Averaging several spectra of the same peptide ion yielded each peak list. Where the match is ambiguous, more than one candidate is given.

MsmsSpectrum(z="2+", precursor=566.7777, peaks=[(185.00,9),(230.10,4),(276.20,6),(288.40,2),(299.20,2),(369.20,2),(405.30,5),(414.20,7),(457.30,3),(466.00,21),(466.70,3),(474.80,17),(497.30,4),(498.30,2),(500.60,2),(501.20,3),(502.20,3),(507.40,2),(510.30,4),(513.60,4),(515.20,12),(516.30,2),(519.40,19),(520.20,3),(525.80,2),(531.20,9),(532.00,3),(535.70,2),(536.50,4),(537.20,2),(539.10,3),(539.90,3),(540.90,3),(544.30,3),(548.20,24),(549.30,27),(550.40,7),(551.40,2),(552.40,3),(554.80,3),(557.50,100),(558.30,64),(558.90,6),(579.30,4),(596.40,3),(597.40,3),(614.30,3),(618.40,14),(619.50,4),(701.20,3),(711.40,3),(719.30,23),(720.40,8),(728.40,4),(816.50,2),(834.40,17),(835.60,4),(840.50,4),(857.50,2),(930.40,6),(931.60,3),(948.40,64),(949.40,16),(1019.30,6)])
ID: LANDTVNEEK - high
Elemental formula: C46H77N13O20
Matched intensity: 64%
Bond coverage: 7 of 9
Protein: Poly(A) polymerase pla1 (pla1, Q10295)
Species: Schizosaccharomyces pombe
Order taken from the database: L1-A2, E9-K10
Interpreted peaks:
* 276.20 = y2 +EK
* 405.30 = y3 +E
* 519.40 = y4 +N
* 618.40 = y5 +V
* 719.30 = y6 +T
* 834.40 = y7 +D
* 948.40 = y8 +N
* 474.80 = y8(2+)
* 185.00 = b2 +LA
* 299.20 = b3 +N
* 414.20 = b4 +D
* 515.20 = b5 +T
* 614.30 = b6 +V
* 728.40 = b7 +N
* 857.50 = b8 +E
* 502.20 = y4-17
* 816.50 = y7-18
* 930.40 = y8-18
* 466.00 = y8-18(2+)
* 497.30 = b5-18
* 596.40 = b6-18
* 597.40 = b6-17
* 711.40 = b7-17
* 840.50 = b8-17
* 557.50 = p-18(2+)
* 516.30 = b5 13C
* 619.50 = y5 13C
* 720.40 = y6 13C
* 835.60 = y7 13C
* 931.60 = y8-18 13C
* 949.40 = y8 13C

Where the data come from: The biological material was derived from Schizosaccharomyces pombe. The experiment used CID for fragmentation. MS2 resolution: low (0.5 m/z tolerance).